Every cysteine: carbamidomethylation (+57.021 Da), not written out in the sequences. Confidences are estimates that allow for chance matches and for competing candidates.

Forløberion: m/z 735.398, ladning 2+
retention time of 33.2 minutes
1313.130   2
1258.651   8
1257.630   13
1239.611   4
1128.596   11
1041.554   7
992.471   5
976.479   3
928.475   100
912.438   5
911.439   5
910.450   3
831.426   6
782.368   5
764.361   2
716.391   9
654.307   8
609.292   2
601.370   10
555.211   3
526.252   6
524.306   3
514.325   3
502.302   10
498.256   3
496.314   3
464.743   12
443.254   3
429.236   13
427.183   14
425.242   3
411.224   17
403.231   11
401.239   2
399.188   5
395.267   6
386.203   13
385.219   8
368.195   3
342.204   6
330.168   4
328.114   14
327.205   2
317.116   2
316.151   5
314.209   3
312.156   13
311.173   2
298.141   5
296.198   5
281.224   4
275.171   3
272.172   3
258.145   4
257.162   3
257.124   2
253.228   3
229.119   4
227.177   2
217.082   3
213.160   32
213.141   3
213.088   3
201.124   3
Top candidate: LVESLPDDVVQQK
Match probability: 99%
Could also be: none in contention
Elemental formula: C64H108N16O23; Share of listed intensity explained: 82%; Bond coverage: 10 of 12; Precursor neutral mass: 1468.781 Da
Assignments: 201.12 [int SL] | 213.09 [int PD] | 213.16 [b2] | 217.08 [int ES] | 229.12 [int VE] | 257.12 [int QQ] | 257.16 [y2-H2O] | 258.15 [y2-NH3] | 275.17 [y2] | 298.14 [int VES-H2O] | 312.16 [int ESL-H2O] | 314.21 [a3] | 316.15 [int VES] | 327.21 [int VVQ] | 328.11 [int PDD] | 330.17 [int ESL] | 342.20 [b3] | 385.22 [y3-H2O] | 386.20 [y3-NH3] | 401.24 [a4] | 403.23 [y3] | 411.22 [b4-H2O] | 427.18 [int PDDV] | 429.24 [b4] | 464.74 [y8(2+)] | 502.30 [y4] | 524.31 [b5-H2O] | 526.25 [int PDDVV] | 601.37 [y5] | 654.31 [int PDDVVQ] | 716.39 [y6] | 831.43 [y7] | 911.44 [y8-NH3] | 912.44 [y8-NH3 isotope] | 928.48 [y8] | 1041.55 [y9] | 1128.60 [y10] | 1239.61 [y11-H2O] | 1257.63 [y11]

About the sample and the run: The sample originates from Galleria mellonella. Recorded for this sample: material: saliva; time: larva; medium: beeswax. For digestion, trypsin was used. Run on Q Exactive HF.